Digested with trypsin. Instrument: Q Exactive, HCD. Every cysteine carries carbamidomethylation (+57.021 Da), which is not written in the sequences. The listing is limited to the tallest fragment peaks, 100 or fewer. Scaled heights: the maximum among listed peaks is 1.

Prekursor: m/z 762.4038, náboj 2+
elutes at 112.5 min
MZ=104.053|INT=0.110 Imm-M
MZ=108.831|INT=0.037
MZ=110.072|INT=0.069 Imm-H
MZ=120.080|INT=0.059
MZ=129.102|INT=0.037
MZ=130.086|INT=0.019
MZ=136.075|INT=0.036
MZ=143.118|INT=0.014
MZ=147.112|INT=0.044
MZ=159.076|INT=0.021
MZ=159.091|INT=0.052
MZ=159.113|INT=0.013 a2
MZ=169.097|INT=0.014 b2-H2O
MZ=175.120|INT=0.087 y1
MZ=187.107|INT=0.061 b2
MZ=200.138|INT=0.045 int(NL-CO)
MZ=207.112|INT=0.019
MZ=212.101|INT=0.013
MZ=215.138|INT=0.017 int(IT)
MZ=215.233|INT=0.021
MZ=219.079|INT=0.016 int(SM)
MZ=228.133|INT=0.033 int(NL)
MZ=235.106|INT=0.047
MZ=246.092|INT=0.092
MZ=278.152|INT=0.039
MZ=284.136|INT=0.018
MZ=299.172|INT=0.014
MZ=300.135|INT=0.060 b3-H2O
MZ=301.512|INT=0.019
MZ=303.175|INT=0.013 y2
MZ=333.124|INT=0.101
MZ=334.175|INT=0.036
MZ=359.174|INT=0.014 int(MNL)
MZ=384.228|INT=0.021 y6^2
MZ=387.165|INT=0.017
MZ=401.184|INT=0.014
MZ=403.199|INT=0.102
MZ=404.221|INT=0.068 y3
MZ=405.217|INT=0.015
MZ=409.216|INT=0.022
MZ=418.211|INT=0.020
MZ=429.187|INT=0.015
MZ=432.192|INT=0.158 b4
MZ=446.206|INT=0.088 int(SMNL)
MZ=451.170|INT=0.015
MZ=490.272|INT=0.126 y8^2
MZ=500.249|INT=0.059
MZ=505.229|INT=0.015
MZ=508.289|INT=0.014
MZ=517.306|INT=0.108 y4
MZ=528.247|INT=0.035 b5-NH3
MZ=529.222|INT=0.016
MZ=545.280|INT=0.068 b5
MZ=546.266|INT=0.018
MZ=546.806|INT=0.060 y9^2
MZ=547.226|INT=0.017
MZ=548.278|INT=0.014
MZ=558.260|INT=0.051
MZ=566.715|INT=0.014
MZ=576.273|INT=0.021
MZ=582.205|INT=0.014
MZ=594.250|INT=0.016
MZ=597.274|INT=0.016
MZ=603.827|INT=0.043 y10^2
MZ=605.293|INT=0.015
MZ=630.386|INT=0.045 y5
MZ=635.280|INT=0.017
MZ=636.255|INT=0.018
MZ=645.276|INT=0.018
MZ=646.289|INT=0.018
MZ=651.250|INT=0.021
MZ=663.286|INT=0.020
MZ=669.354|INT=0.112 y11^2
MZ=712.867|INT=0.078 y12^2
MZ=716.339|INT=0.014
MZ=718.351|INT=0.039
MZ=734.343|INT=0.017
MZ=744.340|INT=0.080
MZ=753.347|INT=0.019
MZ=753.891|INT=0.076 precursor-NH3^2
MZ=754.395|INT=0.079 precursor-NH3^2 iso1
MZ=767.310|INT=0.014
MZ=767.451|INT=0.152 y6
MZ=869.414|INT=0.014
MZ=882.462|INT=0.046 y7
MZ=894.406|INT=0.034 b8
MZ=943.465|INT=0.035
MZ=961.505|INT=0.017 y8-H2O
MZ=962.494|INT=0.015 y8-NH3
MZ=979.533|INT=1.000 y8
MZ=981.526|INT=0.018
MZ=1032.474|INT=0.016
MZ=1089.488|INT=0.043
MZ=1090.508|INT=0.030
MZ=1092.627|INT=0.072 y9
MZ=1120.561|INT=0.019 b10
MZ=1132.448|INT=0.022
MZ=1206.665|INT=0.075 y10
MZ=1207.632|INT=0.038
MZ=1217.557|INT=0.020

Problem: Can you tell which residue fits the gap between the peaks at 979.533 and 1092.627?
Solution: Difference 113.094, in line with leucine or isoleucine (L/I) (residue mass 113.084).

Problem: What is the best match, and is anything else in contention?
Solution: VSMNLPDHIITQR - confident, 99%